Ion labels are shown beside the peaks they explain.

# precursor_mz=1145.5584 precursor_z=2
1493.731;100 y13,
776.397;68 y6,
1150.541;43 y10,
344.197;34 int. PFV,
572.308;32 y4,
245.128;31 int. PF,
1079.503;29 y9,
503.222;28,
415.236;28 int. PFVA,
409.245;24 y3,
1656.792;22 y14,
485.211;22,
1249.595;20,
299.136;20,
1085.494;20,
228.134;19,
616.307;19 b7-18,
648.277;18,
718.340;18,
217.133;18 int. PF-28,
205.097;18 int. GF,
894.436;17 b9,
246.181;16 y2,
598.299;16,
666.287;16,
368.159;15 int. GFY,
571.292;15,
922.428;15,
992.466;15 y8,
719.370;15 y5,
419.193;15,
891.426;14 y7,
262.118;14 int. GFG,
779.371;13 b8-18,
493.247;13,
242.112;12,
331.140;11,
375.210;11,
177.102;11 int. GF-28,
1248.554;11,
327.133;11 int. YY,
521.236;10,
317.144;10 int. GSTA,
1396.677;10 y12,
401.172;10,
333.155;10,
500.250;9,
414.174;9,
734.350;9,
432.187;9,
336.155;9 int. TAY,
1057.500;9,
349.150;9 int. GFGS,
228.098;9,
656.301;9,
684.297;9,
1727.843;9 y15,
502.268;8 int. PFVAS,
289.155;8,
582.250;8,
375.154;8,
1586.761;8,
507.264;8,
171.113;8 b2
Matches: {"IGFGSTAYPFVASTDGFYYVK": "99%"}
Precursor mass error: +1.2 ppm | Observed mass: 2289.102 Da | Residues whose order the peaks leave open: I1-G2, F3-T6, F10-V11, V20-K21

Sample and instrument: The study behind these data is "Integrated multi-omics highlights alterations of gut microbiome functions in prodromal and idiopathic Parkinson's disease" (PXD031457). Sample conditions: organism: human gut metagenome; material: feces. Proteolysis was carried out with trypsin. Instrument = Q Exactive HF.